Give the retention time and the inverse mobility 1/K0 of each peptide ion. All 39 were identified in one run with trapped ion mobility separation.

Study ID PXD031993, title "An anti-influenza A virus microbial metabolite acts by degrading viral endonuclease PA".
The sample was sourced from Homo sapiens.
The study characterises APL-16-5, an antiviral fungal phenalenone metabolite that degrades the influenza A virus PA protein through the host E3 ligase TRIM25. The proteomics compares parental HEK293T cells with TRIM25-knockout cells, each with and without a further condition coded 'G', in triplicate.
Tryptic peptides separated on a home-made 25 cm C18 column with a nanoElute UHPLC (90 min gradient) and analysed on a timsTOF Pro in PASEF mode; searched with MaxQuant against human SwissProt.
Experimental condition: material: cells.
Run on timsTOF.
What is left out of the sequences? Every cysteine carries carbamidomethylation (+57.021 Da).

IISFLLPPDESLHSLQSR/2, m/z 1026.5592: 73.9 min, 1/K0 1.274
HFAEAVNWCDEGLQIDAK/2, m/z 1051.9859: 54.2 min, 1/K0 1.189
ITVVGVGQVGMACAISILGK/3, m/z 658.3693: 85.3 min, 1/K0 0.960
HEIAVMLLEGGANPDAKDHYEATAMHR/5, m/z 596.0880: 44.0 min, 1/K0 0.899
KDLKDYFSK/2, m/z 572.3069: 26.2 min, 1/K0 0.912
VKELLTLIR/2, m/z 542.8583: 47.8 min, 1/K0 0.904
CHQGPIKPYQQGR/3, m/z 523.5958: 7.6 min, 1/K0 0.787
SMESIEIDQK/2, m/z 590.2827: 28.4 min, 1/K0 0.914
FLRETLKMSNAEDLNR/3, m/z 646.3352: 23.1 min, 1/K0 0.920
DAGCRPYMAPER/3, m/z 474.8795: 15.8 min, 1/K0 0.760
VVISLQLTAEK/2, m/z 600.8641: 54.0 min, 1/K0 0.922
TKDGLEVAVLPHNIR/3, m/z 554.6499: 39.5 min, 1/K0 0.903
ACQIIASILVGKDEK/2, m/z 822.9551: 54.3 min, 1/K0 1.155
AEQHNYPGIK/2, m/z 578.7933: 10.4 min, 1/K0 0.903
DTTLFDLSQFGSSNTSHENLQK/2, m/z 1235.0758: 64.1 min, 1/K0 1.337
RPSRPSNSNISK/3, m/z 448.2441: 6.7 min, 1/K0 0.773
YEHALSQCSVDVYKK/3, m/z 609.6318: 19.8 min, 1/K0 0.888
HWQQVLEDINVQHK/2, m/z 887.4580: 43.6 min, 1/K0 1.169
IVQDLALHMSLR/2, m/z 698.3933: 50.8 min, 1/K0 1.040
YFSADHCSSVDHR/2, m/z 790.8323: 9.5 min, 1/K0 1.012
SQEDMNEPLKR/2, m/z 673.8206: 11.9 min, 1/K0 0.962
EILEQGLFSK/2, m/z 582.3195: 51.3 min, 1/K0 0.911
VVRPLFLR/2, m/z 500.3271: 39.4 min, 1/K0 0.902
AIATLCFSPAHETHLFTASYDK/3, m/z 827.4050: 57.8 min, 1/K0 1.020
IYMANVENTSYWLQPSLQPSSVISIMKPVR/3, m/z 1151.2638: 84.1 min, 1/K0 1.140
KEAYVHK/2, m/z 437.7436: 4.3 min, 1/K0 0.775
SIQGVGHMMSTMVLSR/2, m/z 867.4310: 56.0 min, 1/K0 1.145
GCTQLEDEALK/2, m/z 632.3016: 25.4 min, 1/K0 0.942
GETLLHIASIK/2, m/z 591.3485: 43.3 min, 1/K0 0.915
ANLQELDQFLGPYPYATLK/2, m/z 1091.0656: 82.4 min, 1/K0 1.261
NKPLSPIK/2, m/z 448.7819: 10.5 min, 1/K0 0.815
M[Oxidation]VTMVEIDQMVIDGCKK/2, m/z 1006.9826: 61.6 min, 1/K0 1.254
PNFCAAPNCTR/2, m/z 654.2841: 18.9 min, 1/K0 0.923
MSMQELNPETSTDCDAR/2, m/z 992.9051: 37.9 min, 1/K0 1.146
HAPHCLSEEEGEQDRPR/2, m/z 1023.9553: 7.6 min, 1/K0 1.173
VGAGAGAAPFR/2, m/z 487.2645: 21.8 min, 1/K0 0.859
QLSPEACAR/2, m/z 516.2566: 11.8 min, 1/K0 0.863
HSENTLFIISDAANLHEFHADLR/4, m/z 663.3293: 65.6 min, 1/K0 0.931
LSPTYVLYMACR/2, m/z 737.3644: 66.4 min, 1/K0 1.019